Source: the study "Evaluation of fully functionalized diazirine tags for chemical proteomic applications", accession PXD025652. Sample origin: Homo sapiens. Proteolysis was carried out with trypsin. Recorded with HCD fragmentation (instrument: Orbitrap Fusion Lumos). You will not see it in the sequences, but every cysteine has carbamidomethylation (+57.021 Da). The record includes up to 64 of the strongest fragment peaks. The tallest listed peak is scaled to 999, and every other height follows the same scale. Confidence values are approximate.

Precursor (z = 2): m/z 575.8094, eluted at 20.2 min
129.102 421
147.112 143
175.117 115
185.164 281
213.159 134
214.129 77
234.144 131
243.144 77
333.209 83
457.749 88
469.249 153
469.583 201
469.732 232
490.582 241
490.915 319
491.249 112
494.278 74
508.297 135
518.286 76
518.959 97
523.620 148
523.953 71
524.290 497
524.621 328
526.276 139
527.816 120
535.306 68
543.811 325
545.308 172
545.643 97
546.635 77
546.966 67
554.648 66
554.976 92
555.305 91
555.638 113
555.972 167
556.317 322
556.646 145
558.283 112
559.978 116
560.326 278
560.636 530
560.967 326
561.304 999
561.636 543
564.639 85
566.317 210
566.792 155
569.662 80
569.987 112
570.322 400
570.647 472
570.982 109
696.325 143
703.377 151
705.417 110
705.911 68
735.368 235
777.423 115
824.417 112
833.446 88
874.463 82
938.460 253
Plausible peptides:
1. VLNKTM[Oxidation]DVSK: 90%
Chemical formula: C48H87N13O17S; Calculated monoisotopic mass: 1149.6064 Da; Precursor mass error: -1.8 ppm; Backbone bonds with an ion: 8 of 9; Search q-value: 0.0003; Protein: Proteasome subunit alpha type-4 (PSMA4, P25789); Precursor neutral mass: 1149.604 Da
Marked peaks:
  129.102 y1-H2O
  147.112 y1
  185.164 a2
  213.159 b2
  234.144 y2
  333.209 y3
  469.732 y8²⁺
  494.278 y9-CH4SO²⁺
  526.276 y9²⁺
  543.811 parent-CH4SO²⁺
  696.325 y6
  703.377 b6
  824.417 y7
  874.463 y8-CH4SO
  938.460 y8